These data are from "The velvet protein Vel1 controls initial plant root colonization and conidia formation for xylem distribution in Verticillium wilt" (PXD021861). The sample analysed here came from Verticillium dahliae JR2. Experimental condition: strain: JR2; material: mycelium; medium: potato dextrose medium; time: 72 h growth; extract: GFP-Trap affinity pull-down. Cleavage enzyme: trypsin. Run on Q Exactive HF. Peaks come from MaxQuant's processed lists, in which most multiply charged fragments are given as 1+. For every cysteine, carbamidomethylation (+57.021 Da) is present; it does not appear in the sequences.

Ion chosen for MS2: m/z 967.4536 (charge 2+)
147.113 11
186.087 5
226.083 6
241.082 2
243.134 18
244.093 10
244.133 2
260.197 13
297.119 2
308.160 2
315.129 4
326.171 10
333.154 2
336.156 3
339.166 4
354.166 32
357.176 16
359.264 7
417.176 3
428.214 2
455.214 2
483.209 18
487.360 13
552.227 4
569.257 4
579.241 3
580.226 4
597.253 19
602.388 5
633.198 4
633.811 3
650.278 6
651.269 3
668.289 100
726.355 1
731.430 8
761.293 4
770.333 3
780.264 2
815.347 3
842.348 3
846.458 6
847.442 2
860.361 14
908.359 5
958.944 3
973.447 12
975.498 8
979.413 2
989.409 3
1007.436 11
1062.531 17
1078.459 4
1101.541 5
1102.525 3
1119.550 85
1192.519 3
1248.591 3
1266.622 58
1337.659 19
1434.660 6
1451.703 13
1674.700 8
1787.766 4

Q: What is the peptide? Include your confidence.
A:
* (pyro)-QELENAFGSEDEDKVIK: 99%

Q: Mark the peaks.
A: 147.113: y1, 186.087: int(NA), 226.083: int(EN-H2O), 241.082: b2, 243.134: int(EL), 244.093: int(EN), 260.197: y2, 297.119: int(ENA-H2O), 315.129: int(ENA), 326.171: a3, 333.154: int(NAF), 336.156: b3-H2O, 339.166: int(LEN-H2O), 354.166: b3, 357.176: int(LEN), 359.264: y3, 428.214: int(LENA), 455.214: a4, 483.209: b4, 487.360: y4, 569.257: a5, 579.241: b5-H2O, 580.226: b5-NH3, 597.253: b5, 602.388: y5, 633.811: y11^2, 650.278: b6-H2O, 668.289: b6, 726.355: y13^2, 731.430: y6, 846.458: y7, 958.944: precursor-NH3^2, 975.498: y8, 1062.531: y9, 1101.541: y10-H2O, 1102.525: y10-NH3, 1119.550: y10, 1266.622: y11, 1337.659: y12, 1451.703: y13, 1674.700: b15

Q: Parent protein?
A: Ribosome maturation protein SDO1/SBDS N-terminal domain-containing protein (BJF96_g7430, A0A2J8BWQ4), residues 63 to 79.

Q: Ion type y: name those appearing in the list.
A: y1, y2, y3, y4, y5, y6, y7, y8, y9, y10, y11, y12 and y13.